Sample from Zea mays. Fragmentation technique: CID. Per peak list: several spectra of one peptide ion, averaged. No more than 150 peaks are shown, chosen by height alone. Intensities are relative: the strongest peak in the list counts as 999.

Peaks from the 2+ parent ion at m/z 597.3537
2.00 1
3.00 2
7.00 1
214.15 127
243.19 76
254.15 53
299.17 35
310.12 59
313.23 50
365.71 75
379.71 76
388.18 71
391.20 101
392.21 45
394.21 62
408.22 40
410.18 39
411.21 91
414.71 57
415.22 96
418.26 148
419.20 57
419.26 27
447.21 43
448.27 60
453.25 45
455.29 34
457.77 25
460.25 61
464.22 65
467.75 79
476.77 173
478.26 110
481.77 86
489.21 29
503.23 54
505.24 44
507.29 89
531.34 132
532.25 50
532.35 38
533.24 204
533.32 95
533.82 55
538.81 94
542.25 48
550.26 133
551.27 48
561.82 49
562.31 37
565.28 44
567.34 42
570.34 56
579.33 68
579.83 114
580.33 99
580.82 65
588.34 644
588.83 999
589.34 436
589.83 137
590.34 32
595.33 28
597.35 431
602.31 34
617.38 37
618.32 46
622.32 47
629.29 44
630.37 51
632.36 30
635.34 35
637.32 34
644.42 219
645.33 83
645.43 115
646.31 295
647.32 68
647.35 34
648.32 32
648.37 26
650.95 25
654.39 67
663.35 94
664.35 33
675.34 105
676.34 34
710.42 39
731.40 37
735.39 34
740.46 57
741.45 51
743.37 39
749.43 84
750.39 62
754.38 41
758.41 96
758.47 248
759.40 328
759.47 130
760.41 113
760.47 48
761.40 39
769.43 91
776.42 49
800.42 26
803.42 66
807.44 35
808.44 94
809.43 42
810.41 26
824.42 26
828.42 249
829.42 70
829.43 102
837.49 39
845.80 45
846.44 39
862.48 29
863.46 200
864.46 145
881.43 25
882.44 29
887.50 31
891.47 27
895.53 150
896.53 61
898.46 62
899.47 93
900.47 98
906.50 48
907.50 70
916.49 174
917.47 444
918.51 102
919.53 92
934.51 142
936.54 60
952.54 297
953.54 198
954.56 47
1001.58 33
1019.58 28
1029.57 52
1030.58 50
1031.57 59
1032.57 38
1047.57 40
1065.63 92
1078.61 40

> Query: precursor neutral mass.
Computed: 1192.693 Da. Method: (m/z − 1.00728) × 2.

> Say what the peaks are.
| m/z | ion |
|---|---|
| 418.26 | y4 |
| 531.34 | y5 |
| 644.42 | y6 |
| 758.47 | y7 |
| 895.53 | y8 |
| 448.27 | y8^2 |
| 952.54 | y9 |
| 476.77 | y9^2 |
| 1065.63 | y10 |
| 533.32 | y10^2 |
| 299.17 | b3 |
| 550.26 | b5 |
| 663.35 | b6 |
| 776.42 | b7 |
| 863.46 | b8 |
| 934.51 | b9 |
| 467.75 | b9^2 |
| 1047.57 | b10 |
| 740.46 | y7-18 |
| 741.45 | y7-17 |
| 419.20 | b4-17 |
| 532.25 | b5-18 |
| 533.24 | b5-17 |
| 645.33 | b6-18 |
| 646.31 | b6-17 |
| 758.41 | b7-18 |
| 759.40 | b7-17 |
| 379.71 | b7-18^2 |
| 846.44 | b8-17 |
| 916.49 | b9-18 |
| 917.47 | b9-17 |
| 1029.57 | b10-18 |
| 214.15 | a2 |
| 906.50 | a9 |
| 1019.58 | a10 |
| 588.34 | precursor-18^2 |
| 588.83 | precursor-17^2 |
| 597.35 | precursor^2 |
| 478.26 | internal HNLL |
| 419.26 | y4 M+1 |
| 533.82 | y10^2 M+1 |
| 551.27 | b5 M+1 |
| 589.34 | precursor-17^2 M+1 |
| 589.83 | precursor-17^2 M+2 |
| 590.34 | precursor-17^2 M+3 |
| 645.43 | y6 M+1 |
| 647.32 | b6-17 M+1 |
| 648.32 | b6-17 M+2 |
| 664.35 | b6 M+1 |
| 759.47 | y7 M+1 |
| 760.41 | b7-17 M+1 |
| 760.47 | y7 M+2 |
| 864.46 | b8 M+1 |
| 896.53 | y8 M+1 |
| 953.54 | y9 M+1 |
| 954.56 | y9 M+2 |
| 1030.58 | b10-18 M+1 |
| 1031.57 | b10-18 M+2 |
| 1032.57 | b10-18 M+3 |

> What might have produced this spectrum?
- QLGHNLLSALK (0.99)

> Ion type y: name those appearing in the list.
y4, y5, y6, y7, y8, y9 and y10.

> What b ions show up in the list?
b3, b5, b6, b7, b8, b9 and b10.

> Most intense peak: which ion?
The peak at m/z 588.83 is the ion precursor-17^2, which here means the whole peptide after loss of ammonia.